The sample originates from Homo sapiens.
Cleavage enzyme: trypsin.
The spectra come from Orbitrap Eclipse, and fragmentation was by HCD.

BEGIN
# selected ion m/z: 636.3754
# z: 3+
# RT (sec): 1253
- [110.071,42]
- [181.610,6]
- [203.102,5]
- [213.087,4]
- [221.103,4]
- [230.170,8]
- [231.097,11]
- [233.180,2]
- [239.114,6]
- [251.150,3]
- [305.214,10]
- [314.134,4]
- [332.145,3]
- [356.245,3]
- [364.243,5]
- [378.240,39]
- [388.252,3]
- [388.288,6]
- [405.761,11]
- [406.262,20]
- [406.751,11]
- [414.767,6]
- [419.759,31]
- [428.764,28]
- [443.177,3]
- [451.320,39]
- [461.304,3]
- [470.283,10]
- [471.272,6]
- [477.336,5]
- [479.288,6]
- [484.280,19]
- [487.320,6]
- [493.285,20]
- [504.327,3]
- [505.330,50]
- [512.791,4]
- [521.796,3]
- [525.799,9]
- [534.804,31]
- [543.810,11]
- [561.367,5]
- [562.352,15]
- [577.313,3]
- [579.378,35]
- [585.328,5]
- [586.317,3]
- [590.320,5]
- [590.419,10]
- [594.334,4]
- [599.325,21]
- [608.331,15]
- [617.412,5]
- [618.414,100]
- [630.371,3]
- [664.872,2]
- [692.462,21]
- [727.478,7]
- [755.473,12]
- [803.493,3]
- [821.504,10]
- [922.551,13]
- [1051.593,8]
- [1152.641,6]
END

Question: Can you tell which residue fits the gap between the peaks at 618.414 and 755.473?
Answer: Observed difference: 137.059. Matching residue: histidine (H). Residue mass: 137.059.

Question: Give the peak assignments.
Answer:
mz,ion
451.320,y1
579.378,y2
692.462,y3
821.504,y4
922.551,y5
1051.593,y6
1152.641,y7
406.262,b1
505.330,b2
618.414,b3
755.473,b4
378.240,b4^2+
428.764,b5^2+
493.285,b6^2+
543.810,b7^2+
608.331,b8^2+
664.872,b9^2+
561.367,y2-18
562.352,y2-17
803.493,y4-18
487.320,b2-18
419.759,b5-18^2+
484.280,b6-18^2+
534.804,b7-18^2+
599.325,b8-18^2+
477.336,a2
590.419,a3
727.478,a4
630.371,parent-18^3+
203.102,int TE-28
213.087,int TE-18
221.103,int HT-18
231.097,int TE
239.114,int HT
251.150,int LH
314.134,int TET-18
332.145,int TET
110.071,imm(H)
305.214,intact tag

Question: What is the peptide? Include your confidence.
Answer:
* (+304.21)-TVLHTETEIQK(+304.21) - 99%